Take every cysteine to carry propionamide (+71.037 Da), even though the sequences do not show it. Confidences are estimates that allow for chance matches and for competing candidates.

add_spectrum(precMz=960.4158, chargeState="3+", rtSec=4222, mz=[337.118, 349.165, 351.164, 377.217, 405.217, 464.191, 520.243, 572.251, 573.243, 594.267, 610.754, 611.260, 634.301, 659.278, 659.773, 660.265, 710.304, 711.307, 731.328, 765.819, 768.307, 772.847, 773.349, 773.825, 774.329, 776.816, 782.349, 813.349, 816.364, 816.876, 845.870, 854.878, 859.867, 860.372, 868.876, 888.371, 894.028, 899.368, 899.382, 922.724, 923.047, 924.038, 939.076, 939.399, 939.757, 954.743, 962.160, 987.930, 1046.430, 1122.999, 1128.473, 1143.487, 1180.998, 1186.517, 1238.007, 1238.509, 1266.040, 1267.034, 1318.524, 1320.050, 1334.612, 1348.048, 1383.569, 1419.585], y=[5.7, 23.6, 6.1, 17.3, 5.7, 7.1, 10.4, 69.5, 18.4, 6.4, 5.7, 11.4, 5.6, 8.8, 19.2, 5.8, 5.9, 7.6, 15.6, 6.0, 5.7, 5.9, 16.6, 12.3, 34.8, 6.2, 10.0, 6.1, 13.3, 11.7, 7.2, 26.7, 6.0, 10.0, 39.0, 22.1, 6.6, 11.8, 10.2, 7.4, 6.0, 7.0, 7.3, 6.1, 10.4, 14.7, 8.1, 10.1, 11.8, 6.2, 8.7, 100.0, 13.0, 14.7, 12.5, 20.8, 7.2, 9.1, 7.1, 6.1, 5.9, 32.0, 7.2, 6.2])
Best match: IAGYDDM(+15.99)GPHIFQTCPSANYFDCR [90%] or IAGYDDMGP(+15.99)HIFQTCPSANYFDCR [10%]
Localization is not certain.
Mods: oxidation on M7
Molecular formula: C125H179N33O40S3
Share of listed intensity explained: 65%
Cleavages seen: 16 of 23
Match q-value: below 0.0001
Source protein: Proteasome subunit alpha type-1 (PSMA1, P25786)
Residues: 134-157
Neutral mass: 2878.226 Da
Order not shown by the fragments: G3-Y4, M7-I11, S17-A18, C23-R24
Peak annotations, taking the likeliest candidate: 349.165 [y2], 464.191 [y3], 611.260 [y4], 774.329 [y5], 888.371 [y6], 1046.430 [y8], 1143.487 [y9], 572.251 [y9++], 659.278 [y10++], 773.825 [y12++], 1122.999 [y18++], 1238.007 [y20++], 1348.048 [y22++], 1383.569 [y23++], 922.724 [y23+++], 405.217 [b4], 520.243 [b5], 1186.517 [b11], 731.328 [b13++], 868.876 [b15++], 1266.040 [b22++], 772.847 [b14-H2O++], 773.349 [b14-NH3++], 859.867 [b15-H2O++], 860.372 [b15-NH3++], 987.930 [b18-NH3++], 377.217 [a4], 939.076 [p-CH4SO+++], 954.743 [p-NH3+++], 1238.509 [y20++ 13C]

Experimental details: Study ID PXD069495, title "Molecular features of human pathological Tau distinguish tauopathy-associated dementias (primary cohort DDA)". Sample source (organism): Homo sapiens. Conditions of this sample: material: cerebral cortex; clinical group: chronic traumatic encephalopathy; extract: sarkosyl-insoluble fraction. The digest was prepared with trypsin. MS used: timsTOF Pro.